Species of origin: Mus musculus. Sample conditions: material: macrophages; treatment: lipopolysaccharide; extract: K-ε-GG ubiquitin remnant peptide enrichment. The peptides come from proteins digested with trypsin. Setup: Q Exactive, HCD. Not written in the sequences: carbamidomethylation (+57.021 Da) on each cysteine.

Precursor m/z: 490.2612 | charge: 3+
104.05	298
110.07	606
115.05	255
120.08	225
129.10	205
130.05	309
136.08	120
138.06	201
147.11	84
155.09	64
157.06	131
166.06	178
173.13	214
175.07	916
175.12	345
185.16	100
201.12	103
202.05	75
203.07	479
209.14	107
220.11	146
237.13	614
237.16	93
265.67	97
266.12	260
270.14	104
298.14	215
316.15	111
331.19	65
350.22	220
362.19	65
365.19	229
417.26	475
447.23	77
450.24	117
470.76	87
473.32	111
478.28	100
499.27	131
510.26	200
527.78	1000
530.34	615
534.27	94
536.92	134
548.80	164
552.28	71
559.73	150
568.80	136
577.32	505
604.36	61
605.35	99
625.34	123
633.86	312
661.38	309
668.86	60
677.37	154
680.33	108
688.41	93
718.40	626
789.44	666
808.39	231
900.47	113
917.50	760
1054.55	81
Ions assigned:
* 175.12 = y1 +R
* 417.26 = y2 +K[GG]
* 530.34 = y3 +L
* 265.67 = y3++
* 661.38 = y4 +M
* 331.19 = y4++
* 718.40 = y5 +G
* 789.44 = y6 +A
* 917.50 = y7 +Q
* 1054.55 = y8 +H
* 527.78 = y8++
* 577.32 = y9++ +V
* 633.86 = y10++ +I
* 677.37 = y11++ +S
* 203.07 = b2 +DS
* 316.15 = b3 +I
* 552.28 = b5 +VH
* 680.33 = b6 +Q
* 808.39 = b8 +AG
* 900.47 = y7-NH3
* 568.80 = y9-NH3++
* 625.34 = y10-NH3++
* 668.86 = y11-NH3++
* 298.14 = b3-H2O
* 534.27 = b5-H2O
* 175.07 = a2
* 173.13 = int. SI-CO
* 201.12 = int. SI
* 209.14 = int. VH-CO
* 237.13 = int. VH
* 266.12 = int. HQ
* 350.22 = int. IVH
* 365.19 = int. VHQ
* 478.28 = int. IVHQ
* 104.05 = immonium M
* 110.07 = immonium H
Best candidate: DSIVHQAGMLK[GG]R [99%]
Modified residues: a diglycine remnant of ubiquitin on K11
Elemental formula: C61H105N21O19S
Calculated mass: 1467.7616 Da
Mass error: +0.1 ppm
Matched intensity: 75%
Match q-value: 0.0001
Observed mass: 1467.762 Da
Residues the ladder does not order: none